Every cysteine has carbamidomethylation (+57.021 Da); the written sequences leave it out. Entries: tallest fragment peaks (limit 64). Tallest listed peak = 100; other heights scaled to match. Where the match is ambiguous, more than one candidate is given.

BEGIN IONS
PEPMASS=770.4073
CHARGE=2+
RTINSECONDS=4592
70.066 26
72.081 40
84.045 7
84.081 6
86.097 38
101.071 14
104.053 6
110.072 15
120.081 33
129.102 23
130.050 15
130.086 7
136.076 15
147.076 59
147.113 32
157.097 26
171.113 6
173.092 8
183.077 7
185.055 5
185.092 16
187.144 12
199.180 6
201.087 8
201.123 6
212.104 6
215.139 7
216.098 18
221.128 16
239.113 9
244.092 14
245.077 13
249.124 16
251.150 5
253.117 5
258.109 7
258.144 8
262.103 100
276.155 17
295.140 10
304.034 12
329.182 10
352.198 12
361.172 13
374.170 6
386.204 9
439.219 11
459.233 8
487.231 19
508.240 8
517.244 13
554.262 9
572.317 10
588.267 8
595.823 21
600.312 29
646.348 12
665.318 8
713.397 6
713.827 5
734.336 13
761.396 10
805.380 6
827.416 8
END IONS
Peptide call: TFTHLLSSTLYEK (prob. 99%)
Monoisotopic mass: 1538.7981 Da
Intensity explained: 40%
Labelled peaks: 84.045 = imm(E-H2O); 84.081 = imm(K-NH3); 86.097 = imm(L/I); 110.072 = imm(H); 120.081 = imm(F); 129.102 = y1-H2O; 130.086 = y1-NH3; 136.076 = imm(Y); 147.113 = y1; 221.128 = a2; 249.124 = b2; 258.144 = y2-H2O; 276.155 = y2; 352.198 = internal THL; 439.219 = y3; 459.233 = a4; 487.231 = b4; 572.317 = a5; 595.823 = y10++; 600.312 = b5; 646.348 = y11++; 713.397 = b6; 761.396 = precursor-H2O++; 827.416 = y7

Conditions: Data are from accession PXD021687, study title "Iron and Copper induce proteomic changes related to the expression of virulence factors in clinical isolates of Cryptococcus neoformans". The specimen is from Cryptococcus neoformans VNI. The study asks how combined iron and copper exposure changes the cytoplasmic proteome of two clinical isolates of Cryptococcus neoformans var. grubii VNI with high and low pathogenicity. Each isolate was grown in minimal medium with or without 50 µM iron plus 500 µM copper, in four biological replicates, and the conditions were compared by label-free quantitative proteomics. Recorded for this sample: strain: clinical isolate 2807 (VNI); material: cytoplasmic protein extract of yeast cells; medium: minimal medium. Protein cleavage by trypsin. Mass spectrometer: Q Exactive HF.